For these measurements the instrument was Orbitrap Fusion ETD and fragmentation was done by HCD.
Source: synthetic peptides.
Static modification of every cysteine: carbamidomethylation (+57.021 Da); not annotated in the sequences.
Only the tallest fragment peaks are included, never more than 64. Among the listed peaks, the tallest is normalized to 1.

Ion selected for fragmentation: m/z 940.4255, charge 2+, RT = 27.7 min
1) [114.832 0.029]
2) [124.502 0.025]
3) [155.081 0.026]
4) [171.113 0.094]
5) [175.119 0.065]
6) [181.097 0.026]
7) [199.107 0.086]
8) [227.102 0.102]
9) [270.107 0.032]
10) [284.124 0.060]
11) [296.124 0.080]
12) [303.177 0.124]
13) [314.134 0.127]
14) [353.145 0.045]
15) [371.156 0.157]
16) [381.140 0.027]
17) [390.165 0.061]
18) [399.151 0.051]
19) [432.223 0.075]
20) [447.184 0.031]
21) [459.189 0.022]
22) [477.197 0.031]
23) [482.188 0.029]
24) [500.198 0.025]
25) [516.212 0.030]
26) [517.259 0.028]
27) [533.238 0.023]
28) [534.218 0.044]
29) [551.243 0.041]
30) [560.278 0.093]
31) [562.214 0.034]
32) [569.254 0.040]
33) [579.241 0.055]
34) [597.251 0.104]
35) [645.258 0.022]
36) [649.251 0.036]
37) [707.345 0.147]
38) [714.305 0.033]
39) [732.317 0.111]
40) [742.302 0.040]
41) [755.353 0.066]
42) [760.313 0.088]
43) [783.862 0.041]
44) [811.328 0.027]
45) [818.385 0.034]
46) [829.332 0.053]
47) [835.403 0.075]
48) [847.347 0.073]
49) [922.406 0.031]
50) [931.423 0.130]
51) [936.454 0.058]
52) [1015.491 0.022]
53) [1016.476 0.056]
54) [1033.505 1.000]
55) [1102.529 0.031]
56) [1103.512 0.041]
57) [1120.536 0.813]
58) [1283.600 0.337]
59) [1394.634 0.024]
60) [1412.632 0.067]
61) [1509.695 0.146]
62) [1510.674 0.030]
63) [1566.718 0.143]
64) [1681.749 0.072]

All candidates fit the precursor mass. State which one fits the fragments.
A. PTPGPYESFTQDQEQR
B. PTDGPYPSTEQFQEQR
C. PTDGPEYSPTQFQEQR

C = PTDGPEYSPTQFQEQR.

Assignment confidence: 0.99
Ions assigned: internal GP 155.08 | a2 171.11 | y1 175.12 | b2-H2O 181.10 | b2 199.11 | internal PE 227.10 | internal DGP 270.11 | internal GPE 284.12 | b3-H2O 296.12 | y2 303.18 | b3 314.13 | b4-H2O 353.15 | b4 371.16 | internal PEY 390.17 | internal DGPE 399.15 | y3 432.22 | internal GPEY 447.18 | internal PEYS 477.20 | y8++ 517.26 | internal QFQE 533.24 | y4 560.28 | a6 569.25 | b6-H2O 579.24 | b6 597.25 | y5 707.35 | a7 732.32 | b7-H2O 742.30 | y12++ 755.35 | b7 760.31 | y13++ 783.86 | y6-NH3 818.39 | b8-H2O 829.33 | y6 835.40 | b8 847.35 | prec-H2O++ 931.42 | y7 936.45 | y8-H2O 1015.49 | y8-NH3 1016.48 | y8 1033.51 | y9-H2O 1102.53 | y9-NH3 1103.51 | y9 1120.54 | y10 1283.60 | y11-H2O 1394.63 | y11 1412.63 | y12 1509.70 | y12 13C 1510.67 | y13 1566.72 | y14 1681.75